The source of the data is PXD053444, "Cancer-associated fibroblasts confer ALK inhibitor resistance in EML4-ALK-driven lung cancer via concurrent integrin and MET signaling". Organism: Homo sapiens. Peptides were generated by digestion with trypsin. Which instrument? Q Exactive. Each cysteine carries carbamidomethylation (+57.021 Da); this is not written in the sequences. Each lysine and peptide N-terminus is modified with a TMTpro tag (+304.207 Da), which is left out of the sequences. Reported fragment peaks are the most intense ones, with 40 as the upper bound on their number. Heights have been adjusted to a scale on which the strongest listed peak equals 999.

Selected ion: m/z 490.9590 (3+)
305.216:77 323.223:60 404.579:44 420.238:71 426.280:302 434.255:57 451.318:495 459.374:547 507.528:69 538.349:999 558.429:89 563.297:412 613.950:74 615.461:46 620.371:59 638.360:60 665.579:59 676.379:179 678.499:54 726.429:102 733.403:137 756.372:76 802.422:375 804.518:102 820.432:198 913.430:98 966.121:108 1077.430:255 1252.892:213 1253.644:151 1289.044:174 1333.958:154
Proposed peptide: EEIGSLSK
ID confidence: 99%
Modified residues: only the fixed ones
Theoretical neutral mass: 1469.8587 Da
Error: -2.4 ppm
Intensity explained: 50%
Cleavages seen: 7 of 7
Source protein: STE20-like serine/threonine-protein kinase (SLK, Q9H2G2)
Position in protein: 724-731
Peak annotations: 538.35 is y2 | 451.32 is y1 | 563.30 is b2 | 802.42 is b5-H2O | 820.43 is b5 | 676.38 is b3 | 733.40 is b4 | 305.22 is intact tag | 434.26 is b1